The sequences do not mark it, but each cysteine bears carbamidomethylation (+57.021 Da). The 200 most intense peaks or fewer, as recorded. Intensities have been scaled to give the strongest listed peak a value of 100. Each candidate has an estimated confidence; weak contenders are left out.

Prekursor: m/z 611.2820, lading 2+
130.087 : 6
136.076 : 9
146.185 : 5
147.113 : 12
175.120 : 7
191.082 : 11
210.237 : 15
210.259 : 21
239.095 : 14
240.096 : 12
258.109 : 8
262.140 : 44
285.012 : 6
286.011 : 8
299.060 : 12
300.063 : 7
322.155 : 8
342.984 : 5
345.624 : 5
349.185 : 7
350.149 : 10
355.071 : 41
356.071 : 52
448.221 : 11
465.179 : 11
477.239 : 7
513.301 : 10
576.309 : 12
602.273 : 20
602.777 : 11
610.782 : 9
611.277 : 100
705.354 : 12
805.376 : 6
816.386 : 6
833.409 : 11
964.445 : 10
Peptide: QEMQEVQSSR
Match probability: 0.99
Elemental formula: C47H80N16O20S; Monoisotopic mass: 1220.5456 Da; Mass error: +3.2 ppm; Bonds covered: 7 of 9; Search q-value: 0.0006; Protein match: Heterogeneous nuclear ribonucleoproteins A2/B1 (HNRNPA2B1, P22626); Protein's organism: Homo sapiens; Order not fixed by the main ion series: Q1-E2
Peak annotations:
175.120: y1
258.109: b2
349.185: y3
477.239: y4
576.309: y5
602.273: parent-H2O++
602.777: parent-H2O++ isotope
611.277: parent++
705.354: y6
816.386: y7-NH3
833.409: y7
964.445: y8

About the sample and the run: Sample organism: Homo sapiens. For digestion, trypsin was used. For these measurements the instrument was LTQ Orbitrap and fragmentation was done by HCD.